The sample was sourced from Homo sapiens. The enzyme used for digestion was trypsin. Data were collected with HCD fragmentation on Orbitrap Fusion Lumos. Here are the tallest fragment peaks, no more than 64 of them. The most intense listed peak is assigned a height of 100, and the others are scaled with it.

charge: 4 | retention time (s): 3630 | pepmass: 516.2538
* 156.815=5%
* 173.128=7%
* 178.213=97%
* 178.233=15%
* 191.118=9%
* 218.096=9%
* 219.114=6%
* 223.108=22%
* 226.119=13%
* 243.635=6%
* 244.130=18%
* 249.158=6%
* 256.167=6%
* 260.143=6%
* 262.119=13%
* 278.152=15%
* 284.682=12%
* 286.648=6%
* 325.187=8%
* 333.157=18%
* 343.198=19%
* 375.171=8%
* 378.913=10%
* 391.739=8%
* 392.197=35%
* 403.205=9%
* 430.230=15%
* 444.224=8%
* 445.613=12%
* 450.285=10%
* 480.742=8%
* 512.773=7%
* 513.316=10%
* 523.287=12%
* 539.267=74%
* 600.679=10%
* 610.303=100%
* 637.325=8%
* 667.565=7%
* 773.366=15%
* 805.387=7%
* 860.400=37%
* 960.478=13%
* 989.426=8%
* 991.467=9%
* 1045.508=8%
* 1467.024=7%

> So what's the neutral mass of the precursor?
That works out to 2060.986 Da: (m/z − 1.00728) × 4.

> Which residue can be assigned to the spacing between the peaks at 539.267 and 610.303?
The gap equals 71.036 and corresponds to alanine (A), which has a residue mass of 71.037.

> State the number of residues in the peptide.
Number of residues: 17.

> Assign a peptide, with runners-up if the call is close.
DKVSSK[GG]NSLESYAFNMK
Certainty: confident, 99%
Close rivals: none found

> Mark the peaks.
m/z 191.12: internal-AF-CO
m/z 219.11: internal-AF
m/z 226.12: b2-H2O
m/z 244.13: b2
m/z 260.14: y2-H2O
m/z 262.12: internal-FN
m/z 278.15: y2
m/z 325.19: b3-H2O
m/z 333.16: internal-AFN
m/z 343.20: b3
m/z 375.17: y3-NH3
m/z 392.20: y3
m/z 430.23: b4
m/z 444.22: internal-SK[GG]N
m/z 480.74: b8++
m/z 539.27: y4
m/z 610.30: y5
m/z 773.37: y6
m/z 860.40: y7
m/z 960.48: b8

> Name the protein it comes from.
Heat shock cognate 71 kDa protein (HSPA8, P11142), residues 534 to 550.